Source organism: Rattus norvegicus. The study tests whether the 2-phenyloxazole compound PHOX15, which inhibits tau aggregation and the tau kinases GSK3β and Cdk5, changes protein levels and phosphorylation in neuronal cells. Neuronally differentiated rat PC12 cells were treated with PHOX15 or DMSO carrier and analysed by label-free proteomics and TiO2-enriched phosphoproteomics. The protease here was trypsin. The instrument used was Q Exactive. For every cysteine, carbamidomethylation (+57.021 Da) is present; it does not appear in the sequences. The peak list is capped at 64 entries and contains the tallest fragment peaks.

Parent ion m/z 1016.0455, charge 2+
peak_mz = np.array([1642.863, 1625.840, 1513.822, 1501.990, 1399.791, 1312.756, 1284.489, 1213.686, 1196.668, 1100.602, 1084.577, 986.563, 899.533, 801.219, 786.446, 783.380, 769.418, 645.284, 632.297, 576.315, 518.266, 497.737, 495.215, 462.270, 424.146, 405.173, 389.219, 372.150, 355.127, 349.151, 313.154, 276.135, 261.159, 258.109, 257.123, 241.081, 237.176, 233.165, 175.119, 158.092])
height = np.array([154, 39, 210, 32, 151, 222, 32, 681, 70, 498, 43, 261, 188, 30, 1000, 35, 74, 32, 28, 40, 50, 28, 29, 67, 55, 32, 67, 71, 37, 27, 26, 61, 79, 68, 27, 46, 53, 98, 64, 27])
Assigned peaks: y1+ (175.119) | y4+ (462.270) | y5+ (576.315) | y7+ (786.446) | y8+ (899.533) | y9+ (986.563) | y10+ (1100.602) | y11+ (1213.686) | y12+ (1312.756) | y13+ (1399.791) | y14+ (1513.822) | y15+ (1642.863) | b2+ (261.159) | b3+ (389.219) | b4+ (518.266) | b5+ (632.297) | y1-NH3+ (158.092) | y7-NH3+ (769.418) | y11-NH3+ (1196.668) | y15-NH3+ (1625.840) | a2+ (233.165) | int QE (258.109) | int FQ (276.135) | int QEN (372.150)
Likeliest peptide: LFQENSVLNSLPLNSLSR
Est. probability: 0.99
Not ruled out: -
Bond coverage: 13 of 17; Organism: Rattus norvegicus; Neutral mass: 2030.076 Da; Order not fixed by the main ion series: L1-F2, P12-L13, S15-S17